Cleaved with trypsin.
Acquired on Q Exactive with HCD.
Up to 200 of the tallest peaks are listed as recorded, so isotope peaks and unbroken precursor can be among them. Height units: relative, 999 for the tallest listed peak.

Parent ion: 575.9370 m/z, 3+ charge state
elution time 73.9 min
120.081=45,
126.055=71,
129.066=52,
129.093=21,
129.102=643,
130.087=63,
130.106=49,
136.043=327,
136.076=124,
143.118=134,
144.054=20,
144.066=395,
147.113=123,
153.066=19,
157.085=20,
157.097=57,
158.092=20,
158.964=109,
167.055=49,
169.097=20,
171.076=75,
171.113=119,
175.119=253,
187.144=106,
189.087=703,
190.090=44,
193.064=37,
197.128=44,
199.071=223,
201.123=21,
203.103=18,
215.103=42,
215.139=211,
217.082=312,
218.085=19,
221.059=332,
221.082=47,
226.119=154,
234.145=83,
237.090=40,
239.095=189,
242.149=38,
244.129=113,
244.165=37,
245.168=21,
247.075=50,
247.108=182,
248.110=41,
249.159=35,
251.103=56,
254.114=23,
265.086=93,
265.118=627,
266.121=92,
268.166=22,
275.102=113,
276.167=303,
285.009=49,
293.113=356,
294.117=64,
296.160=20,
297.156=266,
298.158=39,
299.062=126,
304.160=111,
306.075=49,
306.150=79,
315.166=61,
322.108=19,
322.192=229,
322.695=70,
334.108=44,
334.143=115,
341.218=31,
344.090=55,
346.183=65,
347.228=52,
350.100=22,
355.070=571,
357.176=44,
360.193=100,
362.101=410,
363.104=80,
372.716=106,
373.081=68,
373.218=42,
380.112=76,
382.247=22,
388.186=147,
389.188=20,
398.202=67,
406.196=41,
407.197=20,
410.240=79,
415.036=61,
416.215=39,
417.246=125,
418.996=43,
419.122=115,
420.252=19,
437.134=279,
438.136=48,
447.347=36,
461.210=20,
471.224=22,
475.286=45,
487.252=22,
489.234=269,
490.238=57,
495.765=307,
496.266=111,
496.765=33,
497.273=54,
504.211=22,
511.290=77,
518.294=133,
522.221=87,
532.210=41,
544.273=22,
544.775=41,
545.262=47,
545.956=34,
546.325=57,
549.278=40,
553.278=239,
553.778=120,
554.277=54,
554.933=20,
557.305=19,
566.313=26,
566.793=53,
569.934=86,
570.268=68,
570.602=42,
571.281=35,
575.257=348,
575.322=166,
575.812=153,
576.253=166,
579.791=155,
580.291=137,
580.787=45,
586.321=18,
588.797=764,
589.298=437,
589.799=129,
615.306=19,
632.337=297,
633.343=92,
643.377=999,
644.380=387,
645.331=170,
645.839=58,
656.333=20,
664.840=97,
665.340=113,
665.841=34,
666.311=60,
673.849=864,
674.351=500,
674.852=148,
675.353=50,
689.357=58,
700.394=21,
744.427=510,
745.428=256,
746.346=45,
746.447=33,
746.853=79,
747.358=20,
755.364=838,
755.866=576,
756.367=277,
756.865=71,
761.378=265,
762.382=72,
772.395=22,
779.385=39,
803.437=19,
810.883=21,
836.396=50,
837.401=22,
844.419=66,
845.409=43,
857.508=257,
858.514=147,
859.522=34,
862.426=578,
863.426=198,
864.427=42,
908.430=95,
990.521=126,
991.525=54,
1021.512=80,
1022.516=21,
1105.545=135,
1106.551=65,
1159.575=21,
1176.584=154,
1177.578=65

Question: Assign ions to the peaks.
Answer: 175.119 (y1) | 304.160 (y2) | 417.246 (y3) | 518.294 (y4) | 632.337 (y5) | 761.378 (y6) | 862.426 (y7) | 990.521 (y8) | 495.765 (y8++) | 1105.545 (y9) | 553.278 (y9++) | 1176.584 (y10) | 588.797 (y10++) | 673.849 (y12++) | 755.364 (y13++) | 217.082 (b2) | 380.112 (b3) | 437.134 (b4) | 158.092 (y1-NH3) | 615.306 (y5-NH3) | 844.419 (y7-H2O) | 487.252 (y8-NH3++) | 544.273 (y9-H2O++) | 579.791 (y10-H2O++) | 664.840 (y12-H2O++) | 665.340 (y12-NH3++) | 746.853 (y13-NH3++) | 199.071 (b2-H2O) | 362.101 (b3-H2O) | 419.122 (b4-H2O) | 532.210 (b5-H2O) | 189.087 (a2) | 569.934 (p-H2O+++) | 143.118 (int. GI-CO) | 171.113 (int. GI) | 187.144 (int. TL-CO) | 193.064 (int. M[Dioxidation]G-CO) | 197.128 (int. TL-H2O) | 215.139 (int. TL) | 221.059 (int. M[Dioxidation]G) | 237.090 (int. TM[Dioxidation]-CO) | 242.149 (int. GIA) | 244.129 (int. DK) | 247.075 (int. TM[Dioxidation]-H2O) | 265.086 (int. TM[Dioxidation]) | 315.166 (int. ADK) | 322.108 (int. TM[Dioxidation]G) | 334.143 (int. M[Dioxidation]GI) | 357.176 (int. GIAD) | 416.215 (int. ADKT) | 190.090 (a2 isotope) | 218.085 (b2 isotope) | 363.104 (b3-H2O isotope) | 438.136 (b4 isotope) | 496.266 (y8++ isotope) | 496.765 (y8++ 2nd isotope) | 553.778 (y9++ isotope) | 554.277 (y9++ 2nd isotope) | 570.268 (p-H2O+++ isotope) | 570.602 (p-H2O+++ 2nd isotope) | 580.291 (y10-H2O++ isotope) | 589.298 (y10++ isotope) | 589.799 (y10++ 2nd isotope) | 633.343 (y5 isotope) | 665.841 (y12-NH3++ isotope) | 674.351 (y12++ isotope) | 674.852 (y12++ 2nd isotope) | 675.353 (y12++ 3rd isotope) | 747.358 (y13-NH3++ isotope) | 755.866 (y13++ isotope) | 756.367 (y13++ 2nd isotope) | 756.865 (y13++ 3rd isotope) | 762.382 (y6 isotope) | 863.426 (y7 isotope) | 864.427 (y7 2nd isotope) | 991.525 (y8 isotope) | 1106.551 (y9 isotope) | 1177.578 (y10 isotope)

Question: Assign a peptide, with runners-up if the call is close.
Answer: DTM[Dioxidation]GIADKTENTLER
Match probability: 90%

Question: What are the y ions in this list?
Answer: y1, y2, y3, y4, y5, y6, y7, y8, y9, y10, y12 and y13.